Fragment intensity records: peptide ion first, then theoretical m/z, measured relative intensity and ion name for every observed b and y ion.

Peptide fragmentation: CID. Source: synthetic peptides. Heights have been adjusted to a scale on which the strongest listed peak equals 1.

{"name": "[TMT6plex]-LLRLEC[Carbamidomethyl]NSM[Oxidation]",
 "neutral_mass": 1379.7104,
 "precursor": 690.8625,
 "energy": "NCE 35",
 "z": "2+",
 "mass": [427.787, 564.823, 608.339, 854.566],
 "int": [0.40, 0.40, 1.00, 0.40],
 "ion": ["b5²⁺", "b7²⁺", "b8²⁺", "b5"]}

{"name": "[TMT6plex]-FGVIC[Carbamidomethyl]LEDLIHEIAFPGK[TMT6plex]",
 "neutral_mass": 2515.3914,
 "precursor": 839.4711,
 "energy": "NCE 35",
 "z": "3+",
 "mass": [376.276, 377.239, 433.297, 434.260, 530.350, 533.328, 620.866, 646.413, 677.418, 734.922, 748.456, 763.916, 799.443, 806.443, 828.437, 855.985, 861.540, 884.979, 919.527, 920.497, 936.000, 990.582, 992.542, 994.032, 1042.077, 1042.558, 1048.570, 1071.069, 1127.641, 1163.597, 1240.725, 1276.681, 1389.765],
 "int": [0.19, 0.04, 0.07, 0.02, 1.00, 0.05, 0.02, 0.08, 0.62, 0.02, 0.52, 0.27, 0.03, 0.09, 0.25, 0.02, 0.29, 0.44, 0.06, 0.74, 0.02, 0.21, 0.03, 0.36, 0.02, 0.03, 0.05, 0.06, 0.13, 0.17, 0.01, 0.12, 0.28],
 "ion": ["y1", "b1", "y2", "b2", "y3", "b3", "y9²⁺", "b4", "y4", "y11²⁺", "y5", "b11²⁺", "y12²⁺", "b5", "b12²⁺", "y13²⁺", "y6", "b13²⁺", "b6", "b14²⁺", "y14²⁺", "y7", "y15²⁺", "b15²⁺", "y16²⁺", "b16²⁺", "b7", "b17²⁺", "y8", "b8", "y9", "b9", "b10"]}

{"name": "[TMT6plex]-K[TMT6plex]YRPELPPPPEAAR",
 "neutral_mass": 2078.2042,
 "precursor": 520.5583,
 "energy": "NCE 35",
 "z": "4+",
 "mass": [317.193, 320.674, 369.201, 378.234, 415.929, 417.727, 446.236, 448.280, 480.631, 512.982, 543.289, 545.333, 566.848, 588.347, 612.026, 623.390, 635.705, 640.341, 671.916, 720.442, 737.394, 834.447],
 "int": [0.03, 0.03, 0.04, 0.09, 0.09, 0.04, 0.01, 1.00, 0.48, 0.04, 0.20, 0.02, 0.03, 0.05, 0.01, 0.15, 0.01, 0.15, 0.03, 0.02, 0.05, 0.02],
 "ion": ["y3", "y6²⁺", "y7²⁺", "b5³⁺", "b6³⁺", "y8²⁺", "y4", "b7³⁺", "b8³⁺", "b9³⁺", "y5", "b10³⁺", "b5²⁺", "b11³⁺", "b12³⁺", "b6²⁺", "b13³⁺", "y6", "b7²⁺", "b8²⁺", "y7", "y8"]}

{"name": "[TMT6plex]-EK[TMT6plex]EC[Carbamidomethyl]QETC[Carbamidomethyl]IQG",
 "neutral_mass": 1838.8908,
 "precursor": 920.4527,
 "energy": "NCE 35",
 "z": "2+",
 "mass": [359.213, 477.213, 567.305, 631.826, 682.350, 707.303, 716.471, 741.350, 762.365, 818.907, 845.513, 882.937, 1133.603, 1262.645, 1363.693, 1481.693, 1523.723, 1636.807],
 "int": [0.02, 0.02, 0.03, 0.13, 0.10, 0.01, 0.14, 0.01, 0.54, 0.71, 0.07, 1.00, 0.03, 0.07, 0.05, 0.03, 0.01, 0.03],
 "ion": ["b1", "y4", "b5²⁺", "b6²⁺", "b7²⁺", "y6", "b2", "y10²⁺", "b8²⁺", "b9²⁺", "b3", "b10²⁺", "b5", "b6", "b7", "y10", "b8", "b9"]}

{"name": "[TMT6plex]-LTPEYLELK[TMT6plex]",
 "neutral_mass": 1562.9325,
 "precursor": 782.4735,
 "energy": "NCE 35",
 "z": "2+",
 "mass": [343.254, 376.276, 444.302, 489.360, 560.826, 611.350, 618.402, 670.397, 731.486, 833.461, 894.550, 946.545, 1023.592, 1075.587, 1120.645, 1188.671, 1221.693],
 "int": [0.25, 0.15, 0.37, 0.21, 0.01, 0.02, 0.14, 0.13, 0.11, 0.08, 0.19, 0.10, 0.03, 0.24, 1.00, 0.11, 0.38],
 "ion": ["b1", "y1", "b2", "y2", "y7²⁺", "y8²⁺", "y3", "b4", "y4", "b5", "y5", "b6", "y6", "b7", "y7", "b8", "y8"]}

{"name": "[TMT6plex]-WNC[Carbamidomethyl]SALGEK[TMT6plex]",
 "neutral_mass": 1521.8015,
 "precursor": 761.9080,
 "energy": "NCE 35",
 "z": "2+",
 "mass": [376.276, 416.250, 530.292, 562.340, 675.424, 690.323, 746.461, 777.355, 833.493, 848.392, 961.476, 993.524, 1018.498, 1107.567, 1147.540],
 "int": [0.07, 0.02, 0.02, 0.07, 0.06, 0.03, 1.00, 0.02, 0.04, 0.04, 0.04, 0.03, 0.02, 0.06, 0.05],
 "ion": ["y1", "b1", "b2", "y3", "y4", "b3", "y5", "b4", "y6", "b5", "b6", "y7", "b7", "y8", "b8"]}

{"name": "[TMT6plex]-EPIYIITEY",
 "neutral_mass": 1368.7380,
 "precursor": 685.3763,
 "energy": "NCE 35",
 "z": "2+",
 "mass": [311.124, 412.171, 525.255, 569.350, 638.340, 732.413, 801.403, 845.497, 958.581, 1059.629],
 "int": [0.09, 0.36, 0.36, 0.18, 0.09, 0.27, 0.09, 0.82, 1.00, 0.36],
 "ion": ["y2", "y3", "y4", "b3", "y5", "b4", "y6", "b5", "b6", "b7"]}